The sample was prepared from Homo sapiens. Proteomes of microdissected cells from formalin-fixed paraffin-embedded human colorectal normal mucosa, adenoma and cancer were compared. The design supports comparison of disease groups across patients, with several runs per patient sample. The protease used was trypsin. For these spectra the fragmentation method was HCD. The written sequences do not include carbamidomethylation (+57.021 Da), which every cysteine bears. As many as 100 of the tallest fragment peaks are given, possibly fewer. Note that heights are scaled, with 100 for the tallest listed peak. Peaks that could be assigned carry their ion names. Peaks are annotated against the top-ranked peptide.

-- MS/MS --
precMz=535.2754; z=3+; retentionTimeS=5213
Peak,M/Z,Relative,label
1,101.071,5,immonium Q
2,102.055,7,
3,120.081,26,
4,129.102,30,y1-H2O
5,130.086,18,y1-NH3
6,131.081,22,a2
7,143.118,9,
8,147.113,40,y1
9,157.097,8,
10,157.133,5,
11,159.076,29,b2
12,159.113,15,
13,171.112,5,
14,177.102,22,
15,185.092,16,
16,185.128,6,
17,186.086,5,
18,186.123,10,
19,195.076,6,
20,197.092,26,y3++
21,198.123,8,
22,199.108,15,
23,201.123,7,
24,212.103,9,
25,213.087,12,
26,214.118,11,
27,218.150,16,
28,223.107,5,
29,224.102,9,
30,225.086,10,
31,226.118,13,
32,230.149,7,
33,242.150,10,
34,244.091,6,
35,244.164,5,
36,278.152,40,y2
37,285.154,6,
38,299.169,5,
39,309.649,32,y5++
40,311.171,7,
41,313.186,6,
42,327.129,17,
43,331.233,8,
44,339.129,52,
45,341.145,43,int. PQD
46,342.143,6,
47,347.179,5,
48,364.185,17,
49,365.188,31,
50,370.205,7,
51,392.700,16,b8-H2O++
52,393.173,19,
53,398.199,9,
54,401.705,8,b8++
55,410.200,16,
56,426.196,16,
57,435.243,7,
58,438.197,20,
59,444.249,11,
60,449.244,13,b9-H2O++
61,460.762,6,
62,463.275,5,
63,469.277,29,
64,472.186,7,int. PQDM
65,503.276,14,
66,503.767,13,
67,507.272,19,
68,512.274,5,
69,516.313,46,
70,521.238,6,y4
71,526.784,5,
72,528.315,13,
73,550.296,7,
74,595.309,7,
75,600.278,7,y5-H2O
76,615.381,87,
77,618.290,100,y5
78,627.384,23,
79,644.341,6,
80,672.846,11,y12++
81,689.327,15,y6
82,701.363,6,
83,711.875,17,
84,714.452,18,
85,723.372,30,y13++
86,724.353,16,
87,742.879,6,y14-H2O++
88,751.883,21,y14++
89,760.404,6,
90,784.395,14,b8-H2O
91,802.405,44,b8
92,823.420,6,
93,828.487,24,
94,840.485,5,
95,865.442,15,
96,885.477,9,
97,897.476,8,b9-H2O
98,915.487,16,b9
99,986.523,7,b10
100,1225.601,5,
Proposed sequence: TGTTRIGDLAPQDMK, 0.99
PTMs: none; Monoisotopic mass: 1602.8036 Da; Matched intensity: 39%; From protein: Rho GTPase-activating protein 18 (ARHGAP18, Q8N392); Location: 271-285; Taxon: Homo sapiens; Measured neutral mass: 1602.804 Da